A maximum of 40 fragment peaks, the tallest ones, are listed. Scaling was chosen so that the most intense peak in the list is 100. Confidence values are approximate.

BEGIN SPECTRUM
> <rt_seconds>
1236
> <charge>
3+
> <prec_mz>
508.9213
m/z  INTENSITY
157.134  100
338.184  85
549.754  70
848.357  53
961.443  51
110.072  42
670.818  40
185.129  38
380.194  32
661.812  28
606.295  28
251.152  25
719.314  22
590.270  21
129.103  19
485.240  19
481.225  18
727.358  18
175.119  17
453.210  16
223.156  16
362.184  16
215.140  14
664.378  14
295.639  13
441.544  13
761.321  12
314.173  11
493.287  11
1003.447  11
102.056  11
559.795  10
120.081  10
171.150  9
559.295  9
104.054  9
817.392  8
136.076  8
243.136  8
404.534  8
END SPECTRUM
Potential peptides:
1. ALELHIEEHDYR, probability 99%
Modifications: none
Chemical formula: C67H101N19O22
Calculated monoisotopic mass: 1523.7369 Da
Precursor error: +3.4 ppm
Share of listed intensity explained: 86%
Bond coverage: 11 of 11
Protein match: Uncharacterized protein (DVU_0337, Q72F77)
Residues: 124-135
Organism: Nitratidesulfovibrio vulgaris
Neutral mass: 1523.742 Da
Peaks accounted for:
- immonium E, 102.056
- immonium H, 110.072
- immonium Y, 136.076
- a2, 157.134
- y1, 175.119
- b2, 185.129
- int. LE-28, 215.140
- int. LH-28, 223.156
- int. LE, 243.136
- int. LH, 251.152
- y4^2+, 295.639
- b3, 314.173
- y2, 338.184
- int. ELH-18, 362.184
- int. ELH, 380.194
- y9^3+, 404.534
- y3, 453.210
- y7^2+, 481.225
- y11^3+, 485.240
- y8^2+, 549.754
- y4, 590.270
- y9^2+, 606.295
- y10-18^2+, 661.812
- y10^2+, 670.818
- y5, 719.314
- y11^2+, 727.358
- y6, 848.357
- y7, 961.443

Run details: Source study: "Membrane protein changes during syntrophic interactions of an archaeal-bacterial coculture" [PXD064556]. The study's record names Nitratidesulfovibrio vulgaris str. Hildenborough and Methanococcus maripaludis S2. Experimental condition: material: whole cells; medium: CCMA medium, anaerobic, 37 °C; time: stationary phase. Protease for the digest: trypsin. The fragmentation method was HCD, and the measurements were made on Orbitrap Exploris 480.